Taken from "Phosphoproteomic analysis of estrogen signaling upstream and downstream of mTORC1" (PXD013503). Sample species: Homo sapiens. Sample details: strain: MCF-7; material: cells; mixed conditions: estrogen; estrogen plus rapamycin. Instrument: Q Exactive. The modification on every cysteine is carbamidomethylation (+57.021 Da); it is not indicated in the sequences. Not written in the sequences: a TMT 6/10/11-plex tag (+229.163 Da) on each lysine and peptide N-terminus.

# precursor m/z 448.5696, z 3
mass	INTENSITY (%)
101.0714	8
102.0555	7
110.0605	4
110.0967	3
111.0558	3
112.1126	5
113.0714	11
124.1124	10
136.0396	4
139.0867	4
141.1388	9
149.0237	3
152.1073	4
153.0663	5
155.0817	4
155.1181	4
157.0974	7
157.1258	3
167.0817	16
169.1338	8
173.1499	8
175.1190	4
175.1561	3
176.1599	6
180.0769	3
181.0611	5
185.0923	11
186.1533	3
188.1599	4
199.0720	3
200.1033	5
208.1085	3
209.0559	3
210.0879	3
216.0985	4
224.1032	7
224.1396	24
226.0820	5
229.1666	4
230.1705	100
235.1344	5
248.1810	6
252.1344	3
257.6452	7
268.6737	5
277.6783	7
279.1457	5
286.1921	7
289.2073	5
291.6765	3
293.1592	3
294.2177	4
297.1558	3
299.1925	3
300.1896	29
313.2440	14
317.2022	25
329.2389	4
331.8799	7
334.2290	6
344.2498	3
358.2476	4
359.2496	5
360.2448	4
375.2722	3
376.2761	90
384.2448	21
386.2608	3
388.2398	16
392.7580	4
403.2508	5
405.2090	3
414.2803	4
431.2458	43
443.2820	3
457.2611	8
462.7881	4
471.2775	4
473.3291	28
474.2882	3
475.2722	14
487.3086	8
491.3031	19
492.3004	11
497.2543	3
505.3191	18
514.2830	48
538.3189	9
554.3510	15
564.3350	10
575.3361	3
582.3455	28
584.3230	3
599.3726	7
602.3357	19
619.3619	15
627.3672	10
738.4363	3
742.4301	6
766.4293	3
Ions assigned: 102.0555 -> imm. E, 230.1705 -> whole tag, 289.2073 -> a1, 317.2022 -> b1, 359.2496 -> y1-17, 376.2761 -> y1, 403.2508 -> a2, 431.2458 -> b2, 487.3086 -> y2-18, 505.3191 -> y2, 514.2830 -> b3-98, 602.3357 -> y3-17, 619.3619 -> y3, 627.3672 -> b4-98
Best hit: SNT(ph)LNEK
Certainty: very high, 99%
Chemical formula: C48[13C]8H97N12[15N]2O21P | Calculated monoisotopic mass: 1342.6899 Da | Mass error: -2.2 ppm | Intensity explained: 40% | Bond coverage: 5 of 6 | Protein: Synergin gamma (SYNRG, Q9UMZ2) | Location: 1098-1104 | Taxon: Homo sapiens | Observed mass: 1342.687 Da